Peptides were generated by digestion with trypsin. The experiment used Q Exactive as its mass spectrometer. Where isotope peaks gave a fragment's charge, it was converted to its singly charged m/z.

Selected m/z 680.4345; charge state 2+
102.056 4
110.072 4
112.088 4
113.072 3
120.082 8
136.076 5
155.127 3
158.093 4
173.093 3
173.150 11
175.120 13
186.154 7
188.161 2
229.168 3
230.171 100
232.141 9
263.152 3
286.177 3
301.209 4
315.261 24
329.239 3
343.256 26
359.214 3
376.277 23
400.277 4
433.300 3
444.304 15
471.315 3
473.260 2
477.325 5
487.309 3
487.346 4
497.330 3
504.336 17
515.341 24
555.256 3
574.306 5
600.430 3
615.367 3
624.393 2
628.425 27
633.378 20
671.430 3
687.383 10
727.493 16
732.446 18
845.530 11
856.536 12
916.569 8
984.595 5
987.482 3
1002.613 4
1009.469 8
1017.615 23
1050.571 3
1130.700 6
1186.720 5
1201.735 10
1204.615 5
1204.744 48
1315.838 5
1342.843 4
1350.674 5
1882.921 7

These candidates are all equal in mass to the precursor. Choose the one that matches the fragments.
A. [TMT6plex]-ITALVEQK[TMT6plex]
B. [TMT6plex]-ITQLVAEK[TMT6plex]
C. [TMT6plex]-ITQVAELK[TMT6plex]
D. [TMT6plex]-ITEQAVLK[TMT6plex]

[TMT6plex]-ITALVEQK[TMT6plex], listed as A. Matched b and y fragment ions: 14 for A, 6 for B, 7 for C and 6 for D.

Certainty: 0.99
Annotation:
- 230.171: intact tag
- 628.425: b(4)
- 343.256: b(1)
- 315.261: a(1)
- 515.341: b(3)
- 376.277: y(1)
- 1017.615: y(7)
- 633.378: y(3)
- 732.446: y(4)
- 504.336: y(2)
- 727.493: b(5)
- 444.304: b(2)
- 856.536: b(6)
- 845.530: y(5)
- 916.569: y(6)
- 984.595: b(7)
- 487.346: a(3)
- 102.056: imm. E
- 600.430: a(4)
- 671.430: parent-H2O^2
- 497.330: b(3)-H2O
- 615.367: y(3)-H2O
- 487.309: y(2)-NH3
- 173.093: int. TA
- 286.177: int. TAL